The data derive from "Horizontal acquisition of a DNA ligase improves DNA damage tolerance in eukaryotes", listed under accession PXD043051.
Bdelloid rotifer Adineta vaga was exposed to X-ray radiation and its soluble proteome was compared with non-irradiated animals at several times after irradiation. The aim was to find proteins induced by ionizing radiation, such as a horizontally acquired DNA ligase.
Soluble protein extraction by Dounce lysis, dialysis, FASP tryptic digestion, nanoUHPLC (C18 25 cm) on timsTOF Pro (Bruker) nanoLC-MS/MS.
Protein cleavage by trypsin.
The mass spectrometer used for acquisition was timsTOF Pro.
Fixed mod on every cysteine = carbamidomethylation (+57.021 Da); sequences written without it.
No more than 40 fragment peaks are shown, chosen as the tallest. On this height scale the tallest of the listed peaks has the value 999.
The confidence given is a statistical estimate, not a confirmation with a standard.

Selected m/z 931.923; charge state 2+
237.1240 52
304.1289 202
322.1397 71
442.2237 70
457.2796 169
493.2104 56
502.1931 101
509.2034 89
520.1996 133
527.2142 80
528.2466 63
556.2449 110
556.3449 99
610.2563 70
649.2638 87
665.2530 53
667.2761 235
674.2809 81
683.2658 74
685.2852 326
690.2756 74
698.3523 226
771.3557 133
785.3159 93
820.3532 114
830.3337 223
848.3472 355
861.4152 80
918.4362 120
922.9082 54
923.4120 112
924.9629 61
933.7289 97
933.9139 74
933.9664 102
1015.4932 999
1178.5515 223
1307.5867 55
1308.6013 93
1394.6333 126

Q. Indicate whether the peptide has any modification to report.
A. No, nothing to report.

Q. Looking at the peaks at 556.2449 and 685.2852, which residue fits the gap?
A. The distance between the peaks is 129.0403, which fits the residue mass of glutamate (E), 129.0426.

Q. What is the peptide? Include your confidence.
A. GTYFSEYPGYSMGYIK (0.99)

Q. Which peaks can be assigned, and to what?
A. 698.3523 (y6); 861.4152 (y7); 918.4362 (y8); 1015.4932 (y9); 1178.5515 (y10); 1307.5867 (y11); 1394.6333 (y12); 771.3557 (y13++); 322.1397 (b3); 556.2449 (b5); 685.2852 (b6); 848.3472 (b7); 304.1289 (b3-H2O); 667.2761 (b6-H2O); 830.3337 (b7-H2O); 528.2466 (a5); 820.3532 (a7); 922.9082 (prec-H2O++); 923.4120 (prec-NH3++); 527.2142 (internal YFSE)